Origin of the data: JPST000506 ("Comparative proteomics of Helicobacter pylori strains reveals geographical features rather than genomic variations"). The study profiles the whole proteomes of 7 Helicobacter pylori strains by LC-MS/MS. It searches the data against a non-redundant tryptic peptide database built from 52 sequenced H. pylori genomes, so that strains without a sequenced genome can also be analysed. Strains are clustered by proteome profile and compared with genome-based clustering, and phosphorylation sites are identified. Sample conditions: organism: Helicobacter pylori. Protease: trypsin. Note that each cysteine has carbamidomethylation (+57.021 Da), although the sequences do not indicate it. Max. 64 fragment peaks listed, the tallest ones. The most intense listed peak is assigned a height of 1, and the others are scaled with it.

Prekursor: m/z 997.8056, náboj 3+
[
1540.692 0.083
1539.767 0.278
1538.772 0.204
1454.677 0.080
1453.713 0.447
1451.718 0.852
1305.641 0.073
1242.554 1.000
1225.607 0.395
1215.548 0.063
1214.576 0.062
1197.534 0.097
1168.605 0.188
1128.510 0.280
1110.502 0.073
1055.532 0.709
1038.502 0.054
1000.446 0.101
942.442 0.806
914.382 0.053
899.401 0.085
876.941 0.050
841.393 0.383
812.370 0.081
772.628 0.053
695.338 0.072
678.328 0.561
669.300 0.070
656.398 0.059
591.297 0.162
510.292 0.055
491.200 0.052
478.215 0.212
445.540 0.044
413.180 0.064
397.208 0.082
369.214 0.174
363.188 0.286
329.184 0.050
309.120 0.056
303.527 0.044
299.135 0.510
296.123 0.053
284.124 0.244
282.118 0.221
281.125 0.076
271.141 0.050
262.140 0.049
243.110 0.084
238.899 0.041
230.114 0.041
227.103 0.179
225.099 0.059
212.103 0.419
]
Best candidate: SLQNMTHSTQNPNSPEGLLTYSLDTDK
Probability: 99%
Other candidates: none in contention
PTMs: none | Chemical formula: C125H199N35O48S | Calculated mass: 2990.3927 Da | Matched intensity: 78% | Bonds covered: 17 of 26 | Precursor neutral mass: 2990.395 Da
Interpreted peaks: 262.140 -> y2 +DK | 363.188 -> y3 +T | 478.215 -> y4 +D | 591.297 -> y5 +L | 678.328 -> y6 +S | 841.393 -> y7 +Y | 942.442 -> y8 +T | 1055.532 -> y9 +L | 1168.605 -> y10 +L | 1451.718 -> y13 +PEG | 1538.772 -> y14 +S | 329.184 -> b3 +SLQ | 812.370 -> b7 | 899.401 -> b8 +S | 1000.446 -> b9 +T | 1128.510 -> b10 +Q | 1242.554 -> b11 +N | 1540.692 -> b14 +PNS | 1038.502 -> y9-NH3 | 1110.502 -> b10-H2O | 212.103 -> int. NP | 225.099 -> int. HS | 227.103 -> int. PE | 230.114 -> int. TQ | 243.110 -> int. QN | 281.125 -> int. PNS-H2O | 284.124 -> int. PEG | 299.135 -> int. PNS | 397.208 -> int. PEGL | 413.180 -> int. NPNS | 510.292 -> int. PEGLL | 1539.767 -> y14 M+1